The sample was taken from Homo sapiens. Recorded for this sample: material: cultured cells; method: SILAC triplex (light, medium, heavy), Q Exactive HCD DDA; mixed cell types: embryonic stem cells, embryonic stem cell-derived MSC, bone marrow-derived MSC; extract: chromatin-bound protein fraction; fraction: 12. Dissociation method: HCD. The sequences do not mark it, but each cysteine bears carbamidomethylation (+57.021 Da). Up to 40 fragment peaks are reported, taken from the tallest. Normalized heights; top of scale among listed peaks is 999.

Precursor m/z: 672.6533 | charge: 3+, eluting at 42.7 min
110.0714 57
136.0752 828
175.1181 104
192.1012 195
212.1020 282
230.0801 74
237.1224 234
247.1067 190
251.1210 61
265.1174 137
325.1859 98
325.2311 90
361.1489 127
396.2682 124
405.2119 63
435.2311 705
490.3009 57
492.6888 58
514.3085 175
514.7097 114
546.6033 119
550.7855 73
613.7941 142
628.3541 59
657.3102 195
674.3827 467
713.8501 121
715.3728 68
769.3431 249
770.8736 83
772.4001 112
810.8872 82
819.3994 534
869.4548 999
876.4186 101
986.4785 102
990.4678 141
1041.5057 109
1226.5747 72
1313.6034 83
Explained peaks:
y1 +R	175.12
y4 +PNK	514.31
y5 +N	628.35
y6 +S	715.37
y7 +G	772.40
y8 +P	869.45
y8^2+	435.23
y10 +GD	1041.51
y12 +GQ	1226.57
y12^2+	613.79
y13 +S	1313.60
y13^2+	657.31
y14^2+ +L	713.85
y15^2+ +N	770.87
y16^2+ +P	819.40
y16^3+	546.60
y17^2+ +N	876.42
b2 +YT	265.12
y16-NH3^2+	810.89
b2-H2O	247.11
b3-H2O	361.15
a2	237.12
internal-NP	212.10
internal-PNL	325.19
Imm-Y	136.08
First choice: YTNPNLSGQGDPGSNPNKR
Estimated confidence: near certain, 99%
Lower-ranked matches: none found
Chemical formula: C83H130N28O31
Monoisotopic mass: 2014.9457 Da
Precursor error: -3.8 ppm
Matched intensity: 75%
Bonds covered: 13 of 18
Organism: Homo sapiens
Residues the ladder does not order: Y1-T2, G8-Q9, G10-D11, P16-K18